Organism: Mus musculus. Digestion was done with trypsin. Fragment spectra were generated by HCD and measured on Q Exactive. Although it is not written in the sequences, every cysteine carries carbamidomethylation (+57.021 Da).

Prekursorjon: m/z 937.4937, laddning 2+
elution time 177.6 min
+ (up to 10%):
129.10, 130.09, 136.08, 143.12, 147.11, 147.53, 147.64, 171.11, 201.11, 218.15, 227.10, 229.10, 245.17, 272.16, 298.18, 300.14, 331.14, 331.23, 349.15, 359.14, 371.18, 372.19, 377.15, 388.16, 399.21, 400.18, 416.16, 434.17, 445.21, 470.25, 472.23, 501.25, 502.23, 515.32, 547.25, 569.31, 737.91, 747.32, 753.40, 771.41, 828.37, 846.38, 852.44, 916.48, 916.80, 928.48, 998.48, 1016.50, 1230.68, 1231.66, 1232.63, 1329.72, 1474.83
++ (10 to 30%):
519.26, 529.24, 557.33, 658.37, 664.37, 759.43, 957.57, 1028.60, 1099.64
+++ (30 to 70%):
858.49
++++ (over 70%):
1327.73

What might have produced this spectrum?
1) GIGN[+0.9840]GFPMAAVVTTPEIAK (95%)

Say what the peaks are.
129.10 y1-H2O, 130.09 y1-NH3, 143.12 a2, 147.11 y1, 171.11 b2, 201.11 internal PM-CO, 218.15 y2, 227.10 internal PE, 229.10 internal PM, 300.14 internal PMA, 331.23 y3, 371.18 internal PMAA, 372.19 a5, 377.15 internal GN[+0.9840]GF, 400.18 b5, 470.25 internal PMAAV, 519.26 a6, 529.24 b6-H2O, 547.25 b6, 557.33 y5, 569.31 internal PMAAVV, 658.37 y6, 664.37 y13++, 737.91 y14++, 759.43 y7, 828.37 b9-H2O, 846.38 b9, 852.44 y17++, 858.49 y8, 928.48 prec-H2O++, 957.57 y9, 998.48 b11-H2O, 1016.50 b11, 1028.60 y10, 1099.64 y11, 1230.68 y12, 1327.73 y13